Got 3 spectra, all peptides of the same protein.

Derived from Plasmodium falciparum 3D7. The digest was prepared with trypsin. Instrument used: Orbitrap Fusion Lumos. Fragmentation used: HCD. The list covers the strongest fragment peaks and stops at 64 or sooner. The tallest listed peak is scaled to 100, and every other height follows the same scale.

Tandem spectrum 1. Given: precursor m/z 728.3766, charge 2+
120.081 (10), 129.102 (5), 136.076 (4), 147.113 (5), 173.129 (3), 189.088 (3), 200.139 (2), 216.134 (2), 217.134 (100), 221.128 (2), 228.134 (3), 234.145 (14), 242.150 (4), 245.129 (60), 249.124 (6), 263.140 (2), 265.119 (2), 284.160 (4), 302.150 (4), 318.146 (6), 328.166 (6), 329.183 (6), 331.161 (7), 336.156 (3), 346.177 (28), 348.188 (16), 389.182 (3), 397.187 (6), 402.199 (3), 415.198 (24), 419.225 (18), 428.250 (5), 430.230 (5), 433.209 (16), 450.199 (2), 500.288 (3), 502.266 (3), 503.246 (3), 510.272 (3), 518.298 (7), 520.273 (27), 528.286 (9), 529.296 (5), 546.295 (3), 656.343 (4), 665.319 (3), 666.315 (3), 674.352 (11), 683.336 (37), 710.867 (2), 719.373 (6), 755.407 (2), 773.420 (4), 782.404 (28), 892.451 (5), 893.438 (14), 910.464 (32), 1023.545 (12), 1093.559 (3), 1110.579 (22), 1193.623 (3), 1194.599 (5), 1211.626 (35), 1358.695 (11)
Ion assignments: a2 (217.134), b2 (245.129), y6 (683.336), y11 (1211.626), y8 (910.464), y7 (782.404), b3 (346.177), y5 (520.273), b4-H2O (415.198), y10 (1110.579), y4 (419.225), y3 (348.188), b4 (433.209), y8-NH3 (893.438), y2 (234.145), y9 (1023.545), b6 (674.352), y12 (1358.695), F immonium (120.081), b5-H2O (528.286), y3-NH3 (331.161), a5 (518.298), int. SIQ (329.183), b3-H2O (328.166), int. FT (249.124), p-H2O^2+ (719.373), int. FTS-H2O (318.146), y1 (147.113), y1-H2O (129.102), y11-NH3 (1194.599), int. TSIQ (430.230), int. SIQV (428.250), y8-H2O (892.451), int. IQ (242.150), b6-H2O (656.343), b7 (773.420), Y immonium (136.076), b5 (546.295), y6-NH3 (666.315), y10-NH3 (1093.559), int. QV (228.134), y4-NH3 (402.199), int. FTS (336.156), y11-H2O (1193.623), y5-H2O (502.266), y5-NH3 (503.246), y6-H2O (665.319), int. TS (189.088), y2-H2O (216.134), b7-H2O (755.407), int. YTAN (450.199), int. VY (263.140), int. QV-CO (200.139), int. FT-CO (221.128), int. YT (265.119)
Peptide: PFTSIQVYTANSK (confidence 99%)

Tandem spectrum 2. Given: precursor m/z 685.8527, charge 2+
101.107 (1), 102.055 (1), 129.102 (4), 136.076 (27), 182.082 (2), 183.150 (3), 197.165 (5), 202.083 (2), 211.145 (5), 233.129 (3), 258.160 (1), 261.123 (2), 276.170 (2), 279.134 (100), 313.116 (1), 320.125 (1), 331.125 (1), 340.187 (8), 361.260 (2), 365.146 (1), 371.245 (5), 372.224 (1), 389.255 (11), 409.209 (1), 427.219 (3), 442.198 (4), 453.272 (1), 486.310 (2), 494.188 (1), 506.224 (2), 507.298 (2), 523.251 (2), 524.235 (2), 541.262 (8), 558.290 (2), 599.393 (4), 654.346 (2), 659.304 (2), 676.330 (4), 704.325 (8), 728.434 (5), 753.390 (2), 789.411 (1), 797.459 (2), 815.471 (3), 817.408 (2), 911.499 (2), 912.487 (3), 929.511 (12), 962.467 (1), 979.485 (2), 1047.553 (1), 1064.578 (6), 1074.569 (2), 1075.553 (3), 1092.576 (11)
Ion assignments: y2 (279.134), Y immonium (136.076), b8 (929.511), b3 (389.255), b9 (1092.576), int. PLESNY (704.325), int. PLESN (541.262), int. PLE (340.187), a9 (1064.578), b3-H2O (371.245), b6 (728.434), int. LP (211.145), b5 (599.393), y3 (442.198), b9-NH3 (1075.553), int. LP-CO (183.150), int. PLES (427.219), b8-NH3 (912.487), b7 (815.471), int. SN (202.083), b8-H2O (911.499), b4 (486.310), a3 (361.260), y1 (182.082), y2-H2O (261.123), b7-H2O (797.459), b2 (276.170), b9-H2O (1074.569), int. ESNY (494.188), int. ESN (331.125), int. LPLE (453.272), E immonium (102.055), a1 (101.107), b2-H2O (258.160), int. ESN-H2O (313.116), int. SNY (365.146)
Peptide: KFLPLESNYPY (confidence 99%)

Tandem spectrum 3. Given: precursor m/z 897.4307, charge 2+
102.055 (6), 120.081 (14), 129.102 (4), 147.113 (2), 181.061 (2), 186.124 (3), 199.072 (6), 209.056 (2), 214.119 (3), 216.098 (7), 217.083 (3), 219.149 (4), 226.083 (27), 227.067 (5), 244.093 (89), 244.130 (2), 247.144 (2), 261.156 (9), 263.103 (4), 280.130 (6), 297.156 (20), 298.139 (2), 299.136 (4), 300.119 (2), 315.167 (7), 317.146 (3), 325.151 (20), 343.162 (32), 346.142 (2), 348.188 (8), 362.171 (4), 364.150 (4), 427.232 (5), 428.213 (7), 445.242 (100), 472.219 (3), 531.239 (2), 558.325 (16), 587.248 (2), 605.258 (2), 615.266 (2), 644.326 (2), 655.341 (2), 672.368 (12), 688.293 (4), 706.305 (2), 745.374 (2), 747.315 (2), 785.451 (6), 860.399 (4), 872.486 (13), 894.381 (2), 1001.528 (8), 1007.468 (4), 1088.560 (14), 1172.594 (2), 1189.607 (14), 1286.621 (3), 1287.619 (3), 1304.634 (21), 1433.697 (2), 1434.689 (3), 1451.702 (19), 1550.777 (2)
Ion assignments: y4 (445.242), b2 (244.093), b3 (343.162), b2-H2O (226.083), y12 (1304.634), b3-H2O (325.151), y13 (1451.702), y5 (558.325), F immonium (120.081), y10 (1088.560), y11 (1189.607), y8 (872.486), y6 (672.368), y2 (261.156), y9 (1001.528), y3 (348.188), y4-NH3 (428.213), a3 (315.167), a2 (216.098), y7 (785.451), a1 (102.055), int. DT-H2O (199.072), y4-H2O (427.232), b2-NH3 (227.067), int. VFD (362.171), b6-H2O (688.293), int. PSN (299.136), int. VF-CO (219.149), int. FD (263.103), y1-H2O (129.102), int. FDT (364.150), int. NV-CO (186.124), int. NV (214.119), y12-NH3 (1287.619), y12-H2O (1286.621), int. DT (217.083), y13-NH3 (1434.689), b4-H2O (472.219), y6-NH3 (655.341), y1 (147.113), b5-H2O (587.248), int. VF (247.144), y2-NH3 (244.130), y13-H2O (1433.697), int. FDT-H2O (346.142), b5 (605.258), y14 (1550.777), b6 (706.305)
Peptide: ENVFDTSESLNLPSNK (confidence 99%)

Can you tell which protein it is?
Serine-repeat antigen protein 6 (SERA6, Q9TY96).

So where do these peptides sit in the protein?
ENVFDTSESLNLPSNK (51-66), PFTSIQVYTANSK (285-297), KFLPLESNYPY (701-711).

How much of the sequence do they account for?
The protein has 1031 residues and they cover 40 of them (4%).